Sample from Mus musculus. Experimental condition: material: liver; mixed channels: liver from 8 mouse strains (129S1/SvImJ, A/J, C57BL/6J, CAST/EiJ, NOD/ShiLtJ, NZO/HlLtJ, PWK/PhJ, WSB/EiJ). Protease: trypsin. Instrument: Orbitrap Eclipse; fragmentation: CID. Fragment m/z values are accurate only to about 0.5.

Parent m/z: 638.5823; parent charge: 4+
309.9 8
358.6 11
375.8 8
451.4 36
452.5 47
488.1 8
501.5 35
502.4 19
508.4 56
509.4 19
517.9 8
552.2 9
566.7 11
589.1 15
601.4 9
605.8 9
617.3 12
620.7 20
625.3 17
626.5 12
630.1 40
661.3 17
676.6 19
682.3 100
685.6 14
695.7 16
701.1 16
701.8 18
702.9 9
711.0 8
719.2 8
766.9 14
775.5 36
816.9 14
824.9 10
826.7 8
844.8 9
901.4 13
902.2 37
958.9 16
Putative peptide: [TMTpro]-PVC[Carbamidomethyl]NQVEC[Carbamidomethyl]HPYLNQGK[TMTpro] 99%
Theoretical neutral mass: 2550.2968 Da
Explained intensity: 34%
Backbone bonds with an ion: 7 of 15
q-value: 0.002
Protein: Estradiol 17 beta-dehydrogenase 5 (Akr1c6, P70694)
Taxon: Mus musculus
Measured neutral mass: 2550.300 Da
Stretches of unproven order: P1-V2, C3-Q5, V6-E7, C8-L12
Peak annotations:
309.9 8 (n/a)
358.6 11 (n/a)
375.8 8 (y4^2)
451.4 36 (y1)
452.5 47 (b5^2)
488.1 8 (n/a)
501.5 35 (b2)
502.4 19 (n/a)
508.4 56 (y2)
509.4 19 (y2 M+1)
517.9 8 (n/a)
552.2 9 (n/a)
566.7 11 (n/a)
589.1 15 (n/a)
601.4 9 (n/a)
605.8 9 (n/a)
617.3 12 (n/a)
620.7 20 (n/a)
625.3 17 (n/a)
626.5 12 (n/a)
630.1 40 (n/a)
661.3 17 (n/a)
676.6 19 (n/a)
682.3 100 (n/a)
685.6 14 (n/a)
695.7 16 (n/a)
701.1 16 (n/a)
701.8 18 (n/a)
702.9 9 (n/a)
711.0 8 (y9^2)
719.2 8 (n/a)
766.9 14 (n/a)
775.5 36 (b4 or y10^2)
816.9 14 (n/a)
824.9 10 (y11^2)
826.7 8 (n/a)
844.8 9 (n/a)
901.4 13 (n/a)
902.2 37 (n/a)
958.9 16 (b13^2)